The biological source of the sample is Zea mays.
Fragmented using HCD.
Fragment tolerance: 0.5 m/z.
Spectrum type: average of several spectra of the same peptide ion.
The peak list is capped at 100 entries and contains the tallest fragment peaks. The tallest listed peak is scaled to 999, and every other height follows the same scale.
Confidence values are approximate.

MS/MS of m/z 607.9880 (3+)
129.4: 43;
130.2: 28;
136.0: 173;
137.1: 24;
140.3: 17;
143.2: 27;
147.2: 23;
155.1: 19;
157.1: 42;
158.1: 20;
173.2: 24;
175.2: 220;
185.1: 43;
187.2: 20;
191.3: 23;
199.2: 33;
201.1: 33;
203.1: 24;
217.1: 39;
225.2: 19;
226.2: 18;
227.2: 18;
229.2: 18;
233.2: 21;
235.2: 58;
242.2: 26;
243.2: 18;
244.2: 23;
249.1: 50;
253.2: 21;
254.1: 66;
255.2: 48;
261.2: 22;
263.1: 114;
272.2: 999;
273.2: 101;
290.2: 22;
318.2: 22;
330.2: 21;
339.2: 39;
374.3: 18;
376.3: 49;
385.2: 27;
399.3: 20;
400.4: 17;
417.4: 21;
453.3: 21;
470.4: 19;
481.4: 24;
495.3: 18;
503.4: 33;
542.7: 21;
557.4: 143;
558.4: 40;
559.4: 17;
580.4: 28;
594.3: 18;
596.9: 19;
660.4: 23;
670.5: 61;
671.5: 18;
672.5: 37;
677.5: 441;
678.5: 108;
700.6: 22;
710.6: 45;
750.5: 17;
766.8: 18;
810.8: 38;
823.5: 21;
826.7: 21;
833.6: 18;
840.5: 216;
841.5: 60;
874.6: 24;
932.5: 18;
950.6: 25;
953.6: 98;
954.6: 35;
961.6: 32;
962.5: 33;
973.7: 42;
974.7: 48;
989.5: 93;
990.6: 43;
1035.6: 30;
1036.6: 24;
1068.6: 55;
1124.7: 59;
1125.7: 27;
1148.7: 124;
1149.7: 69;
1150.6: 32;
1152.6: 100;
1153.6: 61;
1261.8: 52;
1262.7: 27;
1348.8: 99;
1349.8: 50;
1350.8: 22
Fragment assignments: 136.0 [Imm-Y]; 175.2 [y1]; 185.1 [b2-H2O]; 203.1 [b2]; 272.2 [y2]; 290.2 [b3]; 557.4 [y5]; 558.4 [y5 M+1]; 670.5 [y6]; 671.5 [y6 M+1]; 672.5 [b6]; 710.6 [y12^2+]; 989.5 [b9]; 990.6 [b9 M+1]; 1035.6 [y9-H2O]; 1152.6 [b10]; 1153.6 [b10 M+1]
Ranked matches:
* DSSILRPGYYIGIDPR, 0.99
PTMs: none; Theoretical neutral mass: 1820.9421 Da; Matched intensity: 38%; Backbone bonds with an ion: 9 of 15